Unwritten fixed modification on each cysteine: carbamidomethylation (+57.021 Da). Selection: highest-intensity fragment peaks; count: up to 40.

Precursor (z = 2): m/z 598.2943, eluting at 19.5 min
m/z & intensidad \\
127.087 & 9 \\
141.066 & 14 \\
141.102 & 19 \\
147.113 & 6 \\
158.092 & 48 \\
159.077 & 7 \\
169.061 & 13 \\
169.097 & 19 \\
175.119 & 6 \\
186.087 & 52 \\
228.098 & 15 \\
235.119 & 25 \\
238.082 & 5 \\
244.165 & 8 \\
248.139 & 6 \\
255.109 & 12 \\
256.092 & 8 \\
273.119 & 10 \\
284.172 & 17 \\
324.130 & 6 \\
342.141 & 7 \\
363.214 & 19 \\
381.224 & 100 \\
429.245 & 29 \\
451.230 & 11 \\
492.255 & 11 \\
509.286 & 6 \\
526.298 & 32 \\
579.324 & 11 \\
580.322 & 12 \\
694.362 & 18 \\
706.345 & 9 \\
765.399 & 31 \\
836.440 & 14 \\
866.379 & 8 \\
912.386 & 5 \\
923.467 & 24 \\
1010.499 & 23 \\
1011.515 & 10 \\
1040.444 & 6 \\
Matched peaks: 147.113 [y1+ +K]; 284.172 [y2+ +H]; 381.224 [y3+ +P]; 509.286 [y4+ +Q]; 580.322 [y5+ +A]; 694.362 [y6+ +N]; 765.399 [y7+ +A]; 836.440 [y8+ +A]; 923.467 [y9+ +S]; 1010.499 [y10+ +S]; 186.087 [b2+ +NA]; 273.119 [b3+ +S]; 363.214 [y3-H2O+]; 492.255 [y4-NH3+]; 169.061 [b2-NH3+]; 255.109 [b3-H2O+]; 256.092 [b3-NH3+]; 342.141 [b4-H2O+]; 158.092 [a2+]; 141.066 [internal AS-H2O]; 159.077 [internal AS]; 235.119 [internal PH]
Likeliest peptide: NASSAANAQPHK (secure)
Modifications: none
Elemental formula: C48H78N18O18
Theoretical neutral mass: 1194.5741 Da
Error: -0.1 ppm
Bond coverage: 10 of 11
Protein: Rho GTPase-activating protein 21 (ARHGAP21, Q5T5U3)
Protein's organism: Homo sapiens
Residues the ladder does not order: N1-A2

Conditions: The sample comes from Homo sapiens. Sample conditions: clinical group: histologically normal; time: fetal; material: brain; extract: basic reversed-phase peptide fractionation; method: basic reversed-phase fractionation, LTQ Orbitrap Elite; fraction: 15. Enzyme used for proteolysis: trypsin. Fragmentation = HCD.